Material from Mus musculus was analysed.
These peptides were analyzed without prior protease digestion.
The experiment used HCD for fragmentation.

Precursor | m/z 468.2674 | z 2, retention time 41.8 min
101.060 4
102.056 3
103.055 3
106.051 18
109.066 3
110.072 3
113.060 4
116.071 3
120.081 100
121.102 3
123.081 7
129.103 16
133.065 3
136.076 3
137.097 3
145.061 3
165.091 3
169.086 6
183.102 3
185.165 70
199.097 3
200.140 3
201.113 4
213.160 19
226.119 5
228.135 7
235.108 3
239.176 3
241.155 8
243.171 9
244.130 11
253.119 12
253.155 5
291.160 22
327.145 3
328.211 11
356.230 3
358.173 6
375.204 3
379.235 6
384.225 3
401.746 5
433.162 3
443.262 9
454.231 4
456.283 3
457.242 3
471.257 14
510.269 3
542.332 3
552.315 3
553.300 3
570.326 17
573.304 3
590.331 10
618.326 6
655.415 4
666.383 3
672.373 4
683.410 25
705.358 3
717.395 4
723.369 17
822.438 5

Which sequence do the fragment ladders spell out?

Since the precursor at m/z 468.2674 has charge 2+, its neutral mass is 934.520 Da.

y series, reading in from the C-terminus, initial value water plus a proton (19.018):
y1 106.051: +87.033 = S
y2 253.119: +147.068 = F
y(n) 723.369: +470.250 = an unassigned stretch
y(n) 822.438: +99.069 = V
Whole peptide (MH+) minus the last y ion: 113.09 = L/I

From the N-terminus, the b series, with one proton (1.007) as its origin:
b2 213.160: +212.153 = a gap that may be L/I + V (this step gives no order)
b4 456.283: +243.123 = a gap that may be D + K, or R + S (this step gives no order)
b5 570.326: +114.043 = N
b6 683.410: +113.084 = L/I
Last b ion to MH+ minus water: 234.11 = a gap that may be A + Y, or F + S, or H + P (this step gives no order)

The steps fix LV<gap 243.123>NLFS, where a mass stands for residues that they leave open. L = Leu or Ile.

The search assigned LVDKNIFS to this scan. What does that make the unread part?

DK accounts for the 243.123 gap (calc. 243.122).
Its calculated mass is 934.512 Da, and the precursor gives 934.520.

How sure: 0.99
Fragment matches: 106.051 (y1); 120.081 (imm(F)); 185.165 (a2); 200.140 (int. NI-CO); 213.160 (b2); 228.135 (int. NI); 235.108 (y2-H2O); 244.130 (int. DK); 253.119 (y2); 356.230 (int. KNI); 358.173 (int. DKN); 375.204 (int. NIF); 456.283 (b4); 457.242 (int. VDKN); 471.257 (int. DKNI); 542.332 (a5); 552.315 (b5-H2O); 553.300 (b5-NH3); 570.326 (b5); 590.331 (y5-H2O); 655.415 (a6); 666.383 (b6-NH3); 683.410 (b6); 705.358 (y6-H2O); 723.369 (y6); 822.438 (y7)